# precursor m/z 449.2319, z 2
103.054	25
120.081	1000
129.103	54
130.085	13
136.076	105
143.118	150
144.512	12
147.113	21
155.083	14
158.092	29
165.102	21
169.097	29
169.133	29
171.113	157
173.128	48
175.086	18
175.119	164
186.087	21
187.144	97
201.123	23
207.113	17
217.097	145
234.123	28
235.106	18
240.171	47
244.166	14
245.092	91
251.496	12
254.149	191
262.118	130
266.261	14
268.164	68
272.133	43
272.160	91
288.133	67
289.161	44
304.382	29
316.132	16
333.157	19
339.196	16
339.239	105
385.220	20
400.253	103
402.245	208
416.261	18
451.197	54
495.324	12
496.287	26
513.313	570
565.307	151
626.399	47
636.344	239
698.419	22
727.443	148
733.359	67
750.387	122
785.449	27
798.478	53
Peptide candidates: {"FNAYLNR": "99%"}
Mods: none
Intensity explained: 49%
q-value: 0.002
Protein: CSD domain-containing protein (PCOR1329_LOCUS49602, A0ABN9ULG4)
Residues: 183-189
Residues the ladder does not order: none
Matched peaks: y1 at 175.119, y2 at 289.161, y3 at 402.245, y4 at 565.307, y5 at 636.344, y6 at 750.387, b2 at 262.118, b3 at 333.157, y1-NH3 at 158.092, y2-NH3 at 272.133, y3-NH3 at 385.220, y6-NH3 at 733.359, b2-NH3 at 245.092, b3-NH3 at 316.132, a2 at 234.123, int. NA at 186.087, int. AY-CO at 207.113, int. AY at 235.106, Imm-F at 120.081, Imm-Y at 136.076

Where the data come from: This one is from Prorocentrum donghaiense. Sample conditions: material: cells (field phytoplankton); setting: coastal sea, dinoflagellate bloom area; extract: tryptic peptides, high-pH reversed-phase fraction. Digestion was done with trypsin. Fragmentation: HCD; instrument: Q Exactive HF.